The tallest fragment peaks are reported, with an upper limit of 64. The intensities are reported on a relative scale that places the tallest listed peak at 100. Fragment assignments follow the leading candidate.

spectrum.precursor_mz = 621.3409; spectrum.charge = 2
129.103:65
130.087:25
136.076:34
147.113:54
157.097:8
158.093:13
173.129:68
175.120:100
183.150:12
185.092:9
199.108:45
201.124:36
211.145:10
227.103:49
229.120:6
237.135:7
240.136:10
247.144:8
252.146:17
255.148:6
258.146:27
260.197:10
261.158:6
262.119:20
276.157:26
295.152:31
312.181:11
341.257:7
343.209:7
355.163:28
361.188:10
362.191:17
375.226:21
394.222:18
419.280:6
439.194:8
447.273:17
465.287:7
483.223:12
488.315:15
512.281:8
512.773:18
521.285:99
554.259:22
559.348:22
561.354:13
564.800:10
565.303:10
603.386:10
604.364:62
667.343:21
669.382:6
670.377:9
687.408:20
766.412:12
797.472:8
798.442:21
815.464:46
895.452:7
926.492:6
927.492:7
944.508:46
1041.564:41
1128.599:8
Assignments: y1-H2O 129.103; y1-NH3 130.087; y1 147.113; internal SP-CO 157.097; a2 173.129; internal SP 185.092; internal PE-CO 199.108; b2 201.124; internal PE 227.103; internal VE 229.120; y2-H2O 258.146; y2 276.157; internal PEQ 355.163; y3 375.226; internal PEQQ 483.223; y4 488.315; y9-H2O++ 512.281; y9-NH3++ 512.773; y9++ 521.285; internal PEQQA 554.259; y5 559.348; y10++ 564.800; y10++ 13C 565.303; internal PEQQAL 667.343; y6-NH3 670.377; y6 687.408; y7-NH3 798.442; y7 815.464; y8-H2O 926.492; y8-H2O 13C 927.492; y8 944.508; y9 1041.564; y10 1128.599
Peptide: ISPEQQALVEK
Probability correct: 99%
Next best: none close
Modifications: none
Molecular formula: C54H92N14O19
Mass error: +0.7 ppm
Matched intensity: 64%
Bond coverage: 10 of 10
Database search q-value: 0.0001
Residues the ladder does not order: none

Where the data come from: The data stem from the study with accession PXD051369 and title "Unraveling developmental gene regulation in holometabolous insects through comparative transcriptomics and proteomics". The sample is from Bombyx mori. Recorded for this sample: material: whole animal; time: pupa, day 3 post-pupation; stage: pupa. Peptides were generated by digestion with trypsin. The mass spectrometer used was Orbitrap Exploris 480, with HCD as the fragmentation method.